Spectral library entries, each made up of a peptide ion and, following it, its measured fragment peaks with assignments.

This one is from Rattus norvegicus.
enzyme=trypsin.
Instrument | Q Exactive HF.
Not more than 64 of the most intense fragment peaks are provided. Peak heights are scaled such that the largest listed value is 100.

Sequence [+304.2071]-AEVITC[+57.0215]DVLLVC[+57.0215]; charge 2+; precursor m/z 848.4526
	1305.7050 9 <b9>
	1192.6199 27 <b8>
	1174.6078 1 <b8-H2O>
	1164.6254 3 <a8>
	1093.5519 71 <b7>
	1075.5408 7 <b7-H2O>
	1002.5427 4
	978.5247 4 <b6>
	960.5140 6 <b6-H2O>
	950.5307 1 <a6>
	869.5046 7
	818.4938 57 <b5>
	800.4836 12 <b5-H2O>
	790.4974 1 <a5>
	774.4596 1
	717.4465 100 <b4>
	716.4440 3
	689.4522 2 <a4>
	604.3624 37 <b3>
	603.3590 1 <y5>
	589.2650 2
	582.8165 1
	576.3673 2 <a3>
	505.2939 9 <b2>
	490.1964 5 <internal ITC[+57.0215]D>
	476.1808 3 <internal TC[+57.0215]DV>
	450.3170 3
	448.1859 3
	399.1870 1
	391.2007 2 <y3>
	377.1124 35 <internal TC[+57.0215]D>
	376.2514 3 <b1>
	375.1332 4 <internal C[+57.0215]DV>
	348.2563 2 <a1>
	347.1380 3
	305.2147 1 <whole tag>
	286.1033 9
	278.1168 15 <y2>
	276.0648 14 <internal C[+57.0215]D>
	262.0855 3 <internal TC[+57.0215]>
	227.1753 3 <internal LL>
	215.1389 1 <internal IT>
	213.1597 2 <internal VI>
	199.1805 2 <internal LL-CO>
	187.1077 2
	185.1648 4 <internal VI-CO>
	185.0556 1
	179.0484 27 <y1>
	162.0219 2
	120.0807 2
Posterior probability: 99%

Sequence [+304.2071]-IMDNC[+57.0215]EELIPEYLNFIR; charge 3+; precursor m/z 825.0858
	1422.6927 2 <b9>
	1406.7710 2 <y11>
	1309.6084 9 <b8>
	1281.6135 2 <a8>
	1277.7255 4 <y10>
	1196.5240 27 <b7>
	1179.4985 2 <b7-NH3>
	1168.5291 3 <a7>
	1164.6412 8 <y9>
	1088.4883 1
	1067.4817 9 <b6>
	1051.5566 100 <y8>
	1050.4556 2 <b6-NH3>
	1039.4872 1 <a6>
	1034.5319 4 <y8-NH3>
	976.4724 5
	959.4462 1
	954.5044 7 <y7>
	938.4383 17 <b5>
	910.4450 2 <a5>
	847.4297 19
	830.4030 2
	795.4349 6
	778.4083 22 <b4>
	764.3609 2 <internal PEYLNF>
	760.3989 1 <b4-H2O>
	664.3658 12 <b3>
	662.3984 3 <y5>
	617.2925 1 <internal PEYLN>
	549.3409 10 <b2>
	532.2880 1 <y4-NH3>
	503.2494 1 <internal IPEY>
	451.3197 2
	435.2715 1 <y3>
	419.1230 2 <internal C[+57.0215]EE>
	418.2984 13 <b1>
	390.3036 1 <a1>
	390.1659 4 <internal PEY>
	305.2143 1 <whole tag>
	290.0802 2 <internal C[+57.0215]E>
	288.2029 1 <y2>
	259.0924 4 <internal EE>
	241.0819 2 <internal EE-H2O>
	230.0770 2 <internal DN>
	227.1025 5 <internal PE>
	199.1076 3 <internal PE-CO>
	199.0712 3
	175.1188 4 <y1>
	136.0756 1 <imm(Y)>
	120.0807 1 <imm(F)>
Posterior probability: 99%

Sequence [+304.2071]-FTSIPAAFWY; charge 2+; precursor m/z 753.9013
	1278.7845 26
	1241.6659 4
	1181.7266 5
	1139.6415 10 <b8>
	1136.5742 10
	1078.5503 5
	992.5742 34 <b7>
	944.4716 4
	921.5367 24 <b6>
	900.5563 6
	850.4993 4 <b5>
	822.4160 12
	821.4147 6
	804.4832 8
	786.4687 15
	737.4154 4
	735.4365 32 <b4-H2O>
	725.4520 30
	707.4421 4
	691.3917 15
	690.3737 8
	673.3855 8
	640.3612 63 <b3>
	636.4004 5
	622.3521 27 <b3-H2O>
	604.3639 9
	553.3300 10 <b2>
	553.2972 4
	538.3516 6
	534.2842 5
	522.3570 8
	492.3167 4
	452.2834 17 <b1>
	451.3199 28
	446.2329 4
	425.7535 9
	418.2987 5
	388.2885 5
	387.2030 6 <internal PAAF>
	379.2338 9
	368.1604 11 <y2>
	366.2675 6
	359.2076 10
	351.1340 45
	348.2567 24
	334.1551 7 <internal FW>
	323.2251 5
	308.1982 7
	306.1602 10 <internal FW-CO>
	305.2146 13 <whole tag>
	240.1344 34 <internal PAA>
	233.1803 5
	230.1702 7
	228.1342 4
	227.1024 4
	212.1032 4
	197.1284 4
	175.0865 9
	169.0972 24 <internal PA>
	159.0917 100 <imm(W)>
	144.0808 7
	141.1023 10 <internal PA-CO>
	136.0757 28 <imm(Y)>
	120.0808 63 <imm(F)>
Posterior probability: 99%